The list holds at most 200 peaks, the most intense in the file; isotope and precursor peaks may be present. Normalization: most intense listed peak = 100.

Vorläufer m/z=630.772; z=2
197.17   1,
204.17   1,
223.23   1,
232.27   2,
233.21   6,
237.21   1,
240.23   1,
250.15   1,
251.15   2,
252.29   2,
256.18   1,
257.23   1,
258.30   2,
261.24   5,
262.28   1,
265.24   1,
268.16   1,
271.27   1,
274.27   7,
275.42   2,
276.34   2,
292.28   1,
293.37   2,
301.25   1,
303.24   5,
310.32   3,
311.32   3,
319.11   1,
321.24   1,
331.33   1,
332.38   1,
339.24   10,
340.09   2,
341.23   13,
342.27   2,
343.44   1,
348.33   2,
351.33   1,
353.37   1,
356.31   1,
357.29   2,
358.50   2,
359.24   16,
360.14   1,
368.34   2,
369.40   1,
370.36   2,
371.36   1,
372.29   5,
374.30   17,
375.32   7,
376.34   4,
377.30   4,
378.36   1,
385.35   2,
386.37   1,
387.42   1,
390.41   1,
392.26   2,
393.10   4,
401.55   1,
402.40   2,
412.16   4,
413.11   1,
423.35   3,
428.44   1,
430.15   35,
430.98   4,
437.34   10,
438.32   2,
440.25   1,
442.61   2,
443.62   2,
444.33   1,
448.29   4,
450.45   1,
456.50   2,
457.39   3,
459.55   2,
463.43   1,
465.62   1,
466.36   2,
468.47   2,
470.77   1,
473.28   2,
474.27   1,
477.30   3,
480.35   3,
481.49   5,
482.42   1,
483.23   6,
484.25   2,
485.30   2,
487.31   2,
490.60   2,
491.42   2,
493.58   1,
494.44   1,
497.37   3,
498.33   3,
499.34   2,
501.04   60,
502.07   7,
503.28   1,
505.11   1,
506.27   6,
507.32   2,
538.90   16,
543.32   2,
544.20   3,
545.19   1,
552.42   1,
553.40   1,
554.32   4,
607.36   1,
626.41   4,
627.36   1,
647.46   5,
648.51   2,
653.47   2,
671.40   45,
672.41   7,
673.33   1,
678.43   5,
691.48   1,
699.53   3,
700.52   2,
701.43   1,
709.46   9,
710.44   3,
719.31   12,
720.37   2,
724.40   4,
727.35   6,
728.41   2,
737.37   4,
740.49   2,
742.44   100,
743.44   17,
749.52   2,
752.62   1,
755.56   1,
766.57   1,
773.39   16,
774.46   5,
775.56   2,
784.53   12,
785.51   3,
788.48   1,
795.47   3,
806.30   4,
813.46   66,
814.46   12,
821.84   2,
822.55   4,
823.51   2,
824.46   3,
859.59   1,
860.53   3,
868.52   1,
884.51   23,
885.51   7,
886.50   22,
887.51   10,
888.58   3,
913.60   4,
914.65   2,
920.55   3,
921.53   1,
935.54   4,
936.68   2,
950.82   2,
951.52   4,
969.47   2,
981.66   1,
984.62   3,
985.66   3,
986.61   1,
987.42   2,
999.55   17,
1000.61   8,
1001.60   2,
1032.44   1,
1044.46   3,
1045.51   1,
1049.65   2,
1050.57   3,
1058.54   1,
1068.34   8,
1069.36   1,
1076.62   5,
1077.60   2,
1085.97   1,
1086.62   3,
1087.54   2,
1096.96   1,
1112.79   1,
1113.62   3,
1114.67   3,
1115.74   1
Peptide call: ESC[Carbamidomethyl]AAAM[Oxidation]SYVR 99%
Modifications: carbamidomethylation on C3 and oxidation on M7
Molecular formula: C50H81N15O19S2
Theoretical neutral mass: 1259.5275 Da
Intensity explained: 41%
Backbone bonds with an ion: 8 of 10
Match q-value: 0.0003
Source protein: Lon protease (lon, Q6MH16)
Residues: 665-675
Peaks accounted for:
ion	m/z
y2	274.27
b3-H2O	359.24
b3-H2O isotope	360.14
b4-H2O	430.15
b4-H2O isotope	430.98
y3	437.34
y3 isotope	438.32
b4	448.29
y5	671.40
y5 isotope	672.41
b7-H2O	719.31
b7-H2O isotope	720.37
y6-H2O	724.40
b7	737.37
y6	742.44
y6 isotope	743.44
y7-H2O	795.47
b8-H2O	806.30
y7	813.46
y7 isotope	814.46
y8	884.51
y8 isotope	885.51
b9-H2O	969.47
y9	1044.46
y9 isotope	1045.51
y10-H2O	1113.62
y10-H2O isotope	1114.67

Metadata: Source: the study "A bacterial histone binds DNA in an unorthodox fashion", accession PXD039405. The sample: organism: Bdellovibrio bacteriovorus; material: cells; extract: sucrose gradient top fraction (soluble cytosolic proteins); method: LTQ Orbitrap Velos, CID, 120 min stepped gradient. Enzymatic digestion was performed using trypsin. Which fragmentation method? CID. Low-resolution MS/MS; allow 0.5 m/z on fragment masses.